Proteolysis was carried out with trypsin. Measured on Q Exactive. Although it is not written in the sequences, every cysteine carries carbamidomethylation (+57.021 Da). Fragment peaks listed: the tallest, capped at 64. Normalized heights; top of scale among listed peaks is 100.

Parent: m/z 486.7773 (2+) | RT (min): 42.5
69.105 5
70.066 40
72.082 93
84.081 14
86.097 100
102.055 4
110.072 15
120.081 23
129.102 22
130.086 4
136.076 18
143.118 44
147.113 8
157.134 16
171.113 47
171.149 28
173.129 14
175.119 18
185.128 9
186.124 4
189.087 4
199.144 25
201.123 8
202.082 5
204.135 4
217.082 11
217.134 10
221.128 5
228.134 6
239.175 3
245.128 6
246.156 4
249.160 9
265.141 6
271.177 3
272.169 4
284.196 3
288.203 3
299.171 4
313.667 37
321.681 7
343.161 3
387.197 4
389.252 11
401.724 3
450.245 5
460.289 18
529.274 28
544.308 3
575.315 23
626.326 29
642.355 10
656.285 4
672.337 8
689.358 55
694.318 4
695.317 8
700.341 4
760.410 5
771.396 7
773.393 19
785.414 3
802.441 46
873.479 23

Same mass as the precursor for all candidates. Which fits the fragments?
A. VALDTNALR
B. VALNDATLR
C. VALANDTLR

Best fit: B

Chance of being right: 99%
Ions assigned: 72.082: immonium V, 86.097: immonium L/I, 143.118: a2, 157.134: internal AL-CO, 171.113: b2, 175.119: y1, 185.128: internal AL, 228.134: internal LN, 271.177: y2-NH3, 284.196: b3, 288.203: y2, 299.171: internal ALN, 343.161: internal LND, 389.252: y3, 401.724: y7^2, 460.289: y4, 575.315: y5, 672.337: y6-NH3, 689.358: y6, 785.414: y7-NH3, 802.441: y7, 873.479: y8